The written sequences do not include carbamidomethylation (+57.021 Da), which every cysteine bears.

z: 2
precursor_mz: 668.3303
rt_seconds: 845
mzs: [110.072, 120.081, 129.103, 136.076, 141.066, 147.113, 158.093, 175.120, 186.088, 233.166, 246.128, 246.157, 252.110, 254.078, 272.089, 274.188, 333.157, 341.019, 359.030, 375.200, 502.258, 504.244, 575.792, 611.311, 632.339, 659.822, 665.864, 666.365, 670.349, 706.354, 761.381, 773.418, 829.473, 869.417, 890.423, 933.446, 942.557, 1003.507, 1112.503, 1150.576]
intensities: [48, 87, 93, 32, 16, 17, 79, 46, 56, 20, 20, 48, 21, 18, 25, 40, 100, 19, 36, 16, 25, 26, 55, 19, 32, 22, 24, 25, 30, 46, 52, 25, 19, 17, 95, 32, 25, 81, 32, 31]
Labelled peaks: 175.120 y1 +R; 246.157 y2 +A; 375.200 y3 +E; 504.244 y4 +E; 632.339 y5 +K; 761.381 y6 +E; 890.423 y7 +E; 1003.507 y8 +L; 502.258 y8²⁺; 1150.576 y9 +F; 575.792 y9²⁺; 611.311 y10²⁺ +A; 186.088 b2 +NA; 333.157 b3 +F; 158.093 a2; 659.822 prec-NH3²⁺; 120.081 imm. F
Proposed peptides:
1. NAFLEEKEEAR (confidence 99%)
PTMs: none
Formula: C57H90N16O21
Calculated monoisotopic mass: 1334.6466 Da
Precursor mass error: -0.4 ppm
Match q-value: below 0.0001
Order taken from the database: none

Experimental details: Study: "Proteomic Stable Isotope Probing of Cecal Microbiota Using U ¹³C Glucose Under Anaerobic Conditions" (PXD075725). The sample: organism: mouse cecal microbiota; treatment: 100% U-13C glucose labelling; medium: deoxygenated M9 medium with 0.3 g/L sodium thioglycolate; setting: anaerobic incubation. The protease here was trypsin. Peptides were fragmented with HCD and the spectra were recorded on Orbitrap Fusion Lumos.